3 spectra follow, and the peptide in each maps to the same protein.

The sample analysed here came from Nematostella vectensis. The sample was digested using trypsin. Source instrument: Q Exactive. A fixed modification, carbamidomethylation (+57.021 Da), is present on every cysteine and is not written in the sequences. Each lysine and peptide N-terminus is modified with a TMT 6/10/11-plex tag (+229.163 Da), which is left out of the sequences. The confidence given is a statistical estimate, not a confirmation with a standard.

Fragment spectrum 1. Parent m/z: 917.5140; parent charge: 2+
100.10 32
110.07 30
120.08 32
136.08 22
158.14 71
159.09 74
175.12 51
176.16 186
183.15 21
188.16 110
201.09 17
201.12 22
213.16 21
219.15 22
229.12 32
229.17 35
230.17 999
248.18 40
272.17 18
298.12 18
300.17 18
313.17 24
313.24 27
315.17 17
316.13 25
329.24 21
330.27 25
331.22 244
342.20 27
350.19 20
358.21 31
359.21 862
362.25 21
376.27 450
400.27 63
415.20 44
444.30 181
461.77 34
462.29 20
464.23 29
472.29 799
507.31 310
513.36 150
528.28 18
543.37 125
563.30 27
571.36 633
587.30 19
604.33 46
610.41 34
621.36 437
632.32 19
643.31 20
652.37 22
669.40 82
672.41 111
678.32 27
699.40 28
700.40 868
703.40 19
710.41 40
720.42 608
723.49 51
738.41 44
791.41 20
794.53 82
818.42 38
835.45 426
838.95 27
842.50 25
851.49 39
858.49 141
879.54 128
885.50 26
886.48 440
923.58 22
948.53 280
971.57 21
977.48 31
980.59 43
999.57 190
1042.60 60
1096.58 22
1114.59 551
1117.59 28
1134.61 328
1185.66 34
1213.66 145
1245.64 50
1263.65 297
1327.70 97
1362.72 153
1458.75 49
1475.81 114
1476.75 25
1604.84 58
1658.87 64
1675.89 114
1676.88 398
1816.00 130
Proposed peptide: ELVEWIDVNMK
Confidence: confident
Fragment ions: y1 = 376.27, y2 = 507.31, y3 = 621.36, y4 = 720.42, y5 = 835.45, y6 = 948.53, y7 = 1134.61, y8 = 1263.65, y9 = 1362.72, y10 = 1475.81, y10²⁺ = 738.41, b1 = 359.21, b2 = 472.29, b3 = 571.36, b4 = 700.40, b5 = 886.48, b6 = 999.57, b7 = 1114.59, b8 = 1213.66, b9 = 1327.70, b10 = 1458.75, y3-NH3 = 604.33, y4-NH3 = 703.40, y5-NH3 = 818.42, y7-NH3 = 1117.59, y8-H2O = 1245.64, b7-H2O = 1096.58, a1 = 331.22, a2 = 444.30, a3 = 543.37, a4 = 672.41, a5 = 858.49, a6 = 971.57, a8 = 1185.66, VE-CO internal = 201.12, LV internal = 213.16, VE internal = 229.12, WI-CO internal = 272.17, EW-H2O internal = 298.12, WI internal = 300.17, EW internal = 316.13, LVE internal = 342.20, VEW internal = 415.20, LVEW internal = 528.28, imm(W) = 159.09, whole tag = 230.17

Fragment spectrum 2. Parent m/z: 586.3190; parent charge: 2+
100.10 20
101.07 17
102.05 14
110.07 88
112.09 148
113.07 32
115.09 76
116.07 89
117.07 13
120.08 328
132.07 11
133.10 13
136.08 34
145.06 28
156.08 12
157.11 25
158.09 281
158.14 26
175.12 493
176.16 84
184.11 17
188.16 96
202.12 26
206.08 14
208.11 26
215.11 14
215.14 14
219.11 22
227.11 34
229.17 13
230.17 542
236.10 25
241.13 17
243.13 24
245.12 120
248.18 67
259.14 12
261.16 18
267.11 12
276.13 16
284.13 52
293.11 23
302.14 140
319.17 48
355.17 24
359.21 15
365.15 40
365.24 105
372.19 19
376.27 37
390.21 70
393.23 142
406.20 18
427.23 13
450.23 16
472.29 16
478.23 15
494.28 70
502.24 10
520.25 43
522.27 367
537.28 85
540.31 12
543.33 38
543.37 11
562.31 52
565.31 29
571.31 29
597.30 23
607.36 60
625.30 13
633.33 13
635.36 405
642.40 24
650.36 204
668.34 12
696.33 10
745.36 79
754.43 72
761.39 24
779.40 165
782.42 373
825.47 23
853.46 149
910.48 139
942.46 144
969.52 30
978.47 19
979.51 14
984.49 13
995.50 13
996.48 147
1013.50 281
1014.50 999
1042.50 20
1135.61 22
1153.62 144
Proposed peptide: YELFAGSR
Confidence: confident
Fragment ions: y1 = 175.12, y3 = 319.17, y4 = 390.21, y5 = 537.28, y6 = 650.36, y7 = 779.40, b1 = 393.23, b2 = 522.27, b3 = 635.36, b4 = 782.42, b5 = 853.46, b6 = 910.48, y1-H2O = 157.11, y1-NH3 = 158.09, y2-NH3 = 245.12, y3-NH3 = 302.14, y5-NH3 = 520.25, y6-NH3 = 633.33, y7-H2O = 761.39, b7-H2O = 979.51, a1 = 365.24, a2 = 494.28, a3 = 607.36, a4 = 754.43, a5 = 825.47, GS-CO internal = 117.07, GS internal = 145.06, EL-CO internal = 215.14, FA internal = 219.11, EL internal = 243.13, LF internal = 261.16, FAG internal = 276.13, imm(E) = 102.05, imm(R-NH3) = 112.09, imm(F) = 120.08, imm(Y) = 136.08, whole tag = 230.17

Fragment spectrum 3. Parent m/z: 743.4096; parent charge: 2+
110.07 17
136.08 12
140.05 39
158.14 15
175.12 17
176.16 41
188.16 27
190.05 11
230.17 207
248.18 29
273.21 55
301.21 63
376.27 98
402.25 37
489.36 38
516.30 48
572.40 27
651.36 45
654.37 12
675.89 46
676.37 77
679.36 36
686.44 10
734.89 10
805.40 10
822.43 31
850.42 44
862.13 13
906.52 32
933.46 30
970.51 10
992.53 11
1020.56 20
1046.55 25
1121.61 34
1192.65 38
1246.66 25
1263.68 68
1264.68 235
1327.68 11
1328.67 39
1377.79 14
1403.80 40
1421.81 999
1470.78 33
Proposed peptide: ATNYGNM(+15.99)LK
Confidence: confident
Fragment ions: y1 = 376.27, y2 = 489.36, y6 = 970.51, b1 = 301.21, b2 = 402.25, b3 = 516.30, b4 = 679.36, b6 = 850.42, y3-CH4SO = 572.40, y4-CH4SO = 686.44, y6-CH4SO = 906.52, y7-CH4SO = 1020.56, y8-CH4SO = 1121.61, b7-CH4SO = 933.46, b8-CH4SO = 1046.55, a1 = 273.21, a4 = 651.36, a6 = 822.43, prec-NH3²⁺ = 734.89, imm(Y) = 136.08, whole tag = 230.17

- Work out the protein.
  Reticulocalbin-3 (NEMVEDRAFT_v1g138173, A7SYP9).

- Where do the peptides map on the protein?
  ELVEWIDVNMK (47-57), YELFAGSR (250-257), ATNYGNMLK (258-266).

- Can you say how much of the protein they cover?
  Sequence coverage is 10% (28 of 269 residues).